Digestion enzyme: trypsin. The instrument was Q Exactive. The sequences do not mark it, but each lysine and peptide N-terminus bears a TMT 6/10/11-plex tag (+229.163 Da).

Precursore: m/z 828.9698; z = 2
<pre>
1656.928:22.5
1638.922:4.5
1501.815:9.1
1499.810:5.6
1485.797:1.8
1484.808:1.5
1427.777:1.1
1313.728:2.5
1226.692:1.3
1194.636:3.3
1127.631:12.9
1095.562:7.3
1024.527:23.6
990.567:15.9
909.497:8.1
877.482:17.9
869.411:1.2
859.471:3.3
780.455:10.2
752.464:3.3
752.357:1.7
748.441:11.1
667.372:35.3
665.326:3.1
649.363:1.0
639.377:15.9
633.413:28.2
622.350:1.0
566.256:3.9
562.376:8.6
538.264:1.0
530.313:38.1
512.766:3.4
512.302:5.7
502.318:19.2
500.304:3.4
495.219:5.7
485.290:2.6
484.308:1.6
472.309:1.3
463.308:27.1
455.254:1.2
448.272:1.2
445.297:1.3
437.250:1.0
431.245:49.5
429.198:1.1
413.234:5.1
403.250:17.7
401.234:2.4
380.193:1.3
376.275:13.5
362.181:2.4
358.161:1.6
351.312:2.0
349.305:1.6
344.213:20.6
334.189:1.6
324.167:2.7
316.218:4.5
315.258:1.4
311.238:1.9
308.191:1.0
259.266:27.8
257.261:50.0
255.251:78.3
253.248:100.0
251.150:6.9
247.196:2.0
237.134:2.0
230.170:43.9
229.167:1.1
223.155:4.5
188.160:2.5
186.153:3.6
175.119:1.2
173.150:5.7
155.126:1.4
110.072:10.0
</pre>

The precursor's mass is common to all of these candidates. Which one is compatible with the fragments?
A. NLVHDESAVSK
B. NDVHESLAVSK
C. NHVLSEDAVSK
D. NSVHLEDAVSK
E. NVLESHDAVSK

Answer: D, NSVHLEDAVSK.

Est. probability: 99%
Fragment ions: 110.072 = H immonium, 223.155 = int(HL-CO), 230.170 = intact tag, 237.134 = int(VH), 251.150 = int(HL), 316.218 = a1, 324.167 = int(SVH), 344.213 = b1, 358.161 = int(LED), 362.181 = int(HLE-H2O), 376.275 = y1, 380.193 = int(HLE), 403.250 = a2, 413.234 = b2-H2O, 429.198 = int(LEDA), 431.245 = b2, 437.250 = int(SVHL), 445.297 = y2-H2O, 455.254 = b6^2, 463.308 = y2, 495.219 = int(HLED), 502.318 = a3, 512.302 = b3-H2O, 512.766 = b7^2, 530.313 = b3, 562.376 = y3, 633.413 = y4, 639.377 = a4, 649.363 = b4-H2O, 667.372 = b4, 748.441 = y5, 752.464 = a5, 780.455 = b5, 859.471 = y6-H2O, 877.482 = y6, 909.497 = b6, 990.567 = y7, 1024.527 = b7, 1095.562 = b8, 1127.631 = y8, 1194.636 = b9, 1226.692 = y9, 1313.728 = y10, 1656.928 = prec